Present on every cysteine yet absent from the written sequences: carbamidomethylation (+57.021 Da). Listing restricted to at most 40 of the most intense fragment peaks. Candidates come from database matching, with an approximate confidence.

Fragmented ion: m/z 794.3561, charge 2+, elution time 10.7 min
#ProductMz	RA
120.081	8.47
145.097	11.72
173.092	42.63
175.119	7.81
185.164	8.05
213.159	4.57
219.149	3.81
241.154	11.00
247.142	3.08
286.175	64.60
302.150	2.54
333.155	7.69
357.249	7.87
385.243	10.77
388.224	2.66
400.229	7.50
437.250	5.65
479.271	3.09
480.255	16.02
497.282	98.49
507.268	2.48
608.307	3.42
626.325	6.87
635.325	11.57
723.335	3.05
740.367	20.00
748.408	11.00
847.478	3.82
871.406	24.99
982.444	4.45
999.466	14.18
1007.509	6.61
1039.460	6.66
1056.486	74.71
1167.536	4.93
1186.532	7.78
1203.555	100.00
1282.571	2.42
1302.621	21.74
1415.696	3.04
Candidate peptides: {"FSADCCVLGAQGFR": "very likely"}
Formula: C67H102N20O21S2; Calculated mass: 1586.6970 Da; Intensity explained: 9%; Backbone bonds with an ion: 8 of 13; Observed mass: 1586.698 Da; Order taken from the database: F1-A3, G9-A10, Q11-F13
Peak assignments: y6 at 635.325 | y7 at 748.408 | imm. F at 120.081 | y1 at 175.119 | y9 at 1007.509 | y10 at 1167.536 | y8 at 847.478 | y4 at 507.268 | y11 at 1282.571

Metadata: enzyme=trypsin. Mass spectrometer: Orbitrap Fusion Lumos.